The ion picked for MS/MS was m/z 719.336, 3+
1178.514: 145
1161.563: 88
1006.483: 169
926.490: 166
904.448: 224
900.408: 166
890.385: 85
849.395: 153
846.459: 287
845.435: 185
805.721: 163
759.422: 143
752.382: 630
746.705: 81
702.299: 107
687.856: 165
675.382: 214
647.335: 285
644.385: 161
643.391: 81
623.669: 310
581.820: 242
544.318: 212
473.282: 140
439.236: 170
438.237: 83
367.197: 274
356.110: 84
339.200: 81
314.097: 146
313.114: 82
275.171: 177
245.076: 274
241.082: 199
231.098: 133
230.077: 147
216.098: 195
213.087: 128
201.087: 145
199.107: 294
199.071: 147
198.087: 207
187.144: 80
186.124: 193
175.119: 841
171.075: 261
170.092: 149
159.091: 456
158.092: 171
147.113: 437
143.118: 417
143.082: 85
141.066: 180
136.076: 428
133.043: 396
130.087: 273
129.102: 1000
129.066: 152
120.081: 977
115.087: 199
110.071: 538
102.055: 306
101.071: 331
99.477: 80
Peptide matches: {"GGDSGKAESTFNTWADKEGAK": "90%"}
Mods: none
Chemical formula: C91H138N26O35
Bond coverage: 7 of 20
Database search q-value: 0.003
Source protein: Uncharacterized protein (PHATRDRAFT_32071, B7FQ47)
Organism: Phaeodactylum tricornutum
Explained peaks:
147.113 → y1
275.171 → y3
647.335 → y6
904.448 → y8
230.077 → b3
702.299 → b8
890.385 → b10
129.102 → y1-H2O
130.087 → y1-NH3
102.055 → E immonium
120.081 → F immonium
159.091 → W immonium

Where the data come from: The sample comes from Phaeodactylum tricornutum. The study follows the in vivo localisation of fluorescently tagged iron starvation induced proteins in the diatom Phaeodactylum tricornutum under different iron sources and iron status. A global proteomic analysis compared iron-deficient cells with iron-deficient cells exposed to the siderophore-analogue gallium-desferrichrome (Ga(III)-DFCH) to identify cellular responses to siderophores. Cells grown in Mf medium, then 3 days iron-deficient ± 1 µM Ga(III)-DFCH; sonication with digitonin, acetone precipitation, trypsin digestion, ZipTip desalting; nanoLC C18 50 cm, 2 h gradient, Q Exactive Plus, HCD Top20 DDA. Conditions of this sample: material: cells. Proteins were subjected to digestion with trypsin. Analysis was carried out on Q Exactive Plus.